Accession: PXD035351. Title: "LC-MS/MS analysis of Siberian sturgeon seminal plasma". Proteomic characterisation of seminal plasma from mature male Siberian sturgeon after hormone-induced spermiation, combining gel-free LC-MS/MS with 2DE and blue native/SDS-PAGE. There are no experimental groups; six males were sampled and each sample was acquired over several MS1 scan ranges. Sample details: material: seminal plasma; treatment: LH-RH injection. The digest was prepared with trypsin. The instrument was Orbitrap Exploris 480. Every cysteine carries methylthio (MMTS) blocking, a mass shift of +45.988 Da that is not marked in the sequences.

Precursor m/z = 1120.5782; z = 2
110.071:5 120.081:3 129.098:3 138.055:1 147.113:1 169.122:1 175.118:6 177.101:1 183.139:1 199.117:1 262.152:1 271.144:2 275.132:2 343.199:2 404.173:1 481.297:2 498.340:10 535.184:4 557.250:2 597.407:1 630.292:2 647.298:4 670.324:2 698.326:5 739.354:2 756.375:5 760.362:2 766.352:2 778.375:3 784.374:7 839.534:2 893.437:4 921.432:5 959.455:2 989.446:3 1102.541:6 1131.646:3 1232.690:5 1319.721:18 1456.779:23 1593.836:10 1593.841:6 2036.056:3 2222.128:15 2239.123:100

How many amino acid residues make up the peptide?
It contains 19 residues.

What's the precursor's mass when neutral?
2239.142 Da, from (m/z − 1.00728) × 2.

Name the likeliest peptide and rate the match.
GFSQNLHHSTYEELVPLIR, probability 0.99

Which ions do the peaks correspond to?
* 110.071 = imm. H
* 120.081 = imm. F
* 175.118 = y1+
* 177.101 = a2+
* 498.340 = y4+
* 597.407 = y5+
* 630.292 = b6-NH3+
* 756.375 = a7+
* 784.374 = b7+
* 839.534 = y7+
* 893.437 = a8+
* 921.432 = b8+
* 1131.646 = y9+
* 1232.690 = y10+
* 1319.721 = y11+
* 1456.779 = y12+
* 1593.836 = y13+
* 2036.056 = y17+

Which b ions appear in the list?
b7 and b8.

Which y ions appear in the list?
y1, y4, y5, y7, y9, y10, y11, y12, y13 and y17.